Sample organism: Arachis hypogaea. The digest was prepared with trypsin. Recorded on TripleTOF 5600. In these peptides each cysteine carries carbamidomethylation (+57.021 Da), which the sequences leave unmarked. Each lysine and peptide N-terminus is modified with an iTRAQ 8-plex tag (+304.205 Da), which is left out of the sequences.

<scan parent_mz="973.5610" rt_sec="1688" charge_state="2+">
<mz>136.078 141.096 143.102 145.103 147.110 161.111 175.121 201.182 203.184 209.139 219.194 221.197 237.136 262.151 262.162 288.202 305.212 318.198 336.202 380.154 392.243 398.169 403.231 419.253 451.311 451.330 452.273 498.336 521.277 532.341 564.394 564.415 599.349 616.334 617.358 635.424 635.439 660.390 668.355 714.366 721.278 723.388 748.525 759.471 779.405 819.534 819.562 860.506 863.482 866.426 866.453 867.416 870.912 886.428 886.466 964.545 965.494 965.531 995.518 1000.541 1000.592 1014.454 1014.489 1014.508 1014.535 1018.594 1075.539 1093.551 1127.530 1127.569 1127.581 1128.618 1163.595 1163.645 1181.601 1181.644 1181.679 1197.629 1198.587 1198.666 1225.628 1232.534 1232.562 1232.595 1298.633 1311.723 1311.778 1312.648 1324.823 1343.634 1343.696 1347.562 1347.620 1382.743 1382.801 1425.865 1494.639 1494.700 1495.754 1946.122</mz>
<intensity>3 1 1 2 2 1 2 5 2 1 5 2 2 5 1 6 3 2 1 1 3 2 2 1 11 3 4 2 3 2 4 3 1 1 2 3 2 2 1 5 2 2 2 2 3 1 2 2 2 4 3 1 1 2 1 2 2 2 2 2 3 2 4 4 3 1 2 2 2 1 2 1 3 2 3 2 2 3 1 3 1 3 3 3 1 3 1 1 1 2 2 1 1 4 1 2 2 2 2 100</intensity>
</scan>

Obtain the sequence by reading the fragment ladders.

Precursor (2+) at m/z 973.5610: neutral mass 1945.107 Da.

y series, C-terminal residue first, counted from water plus a proton (19.018):
y1 451.311: +432.293 = K(+304.21)
y2 564.394: +113.083 = L/I
y3 635.439: +71.045 = A
y4 748.525: +113.086 = L/I
y5 819.562: +71.037 = A
y(n) 1324.823: +505.261 = an open gap
y(n) 1425.865: +101.042 = T
From the last y ion to the whole peptide (MH+): 520.25 = an open gap

Starting from a proton (1.007), the b series reads from the N-terminus:
b1 392.243: +391.236 = S with the terminal +304.21
b2 521.277: +129.034 = E
b4 723.388: +202.111 = maybe T + T
b6 1014.508: +291.120 = maybe Q + Y; order not shown
b7 1127.581: +113.073 = L/I
b(n) 1382.743: +255.162 = maybe R + V; order not shown
Gap between the last b ion and the whole peptide (MH+, less water): 545.36 = an open gap

Joining the ladders at b 723.388 and y 1324.823: 101.09 = T

Partial sequence: SETT[291.120 Da]LALALK. Any L could be I.

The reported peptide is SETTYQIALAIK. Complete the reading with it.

291.120: YQ, 291.122 by calculation
Calculated mass 1945.135 Da; observed 1945.107 Da.

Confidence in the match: 99%
Matched peaks: 451.311 (y1); 1014.508 (b6); 1382.743 (b10); 564.394 (y2); 136.078 (imm. Y); 305.212 (cleaved tag); 392.243 (b1); 521.277 (b2); 1311.723 (b9); 1181.601 (b8-NH3); 723.388 (b4); 1127.581 (b7); 886.428 (b5); 748.525 (y4); 635.439 (y3); 1425.865 (y10); 819.562 (y5); 1324.823 (y9)
Likely interfering peptide: NLQVTASYPDGQSYQVSYNVDLR, 3+, precursor 974.48. Ions: 175.121 (y1); 288.202 (y2); 403.231 (y3); 532.341 (b2); 759.471 (b4); 779.405 (y6); 1181.644 (b8)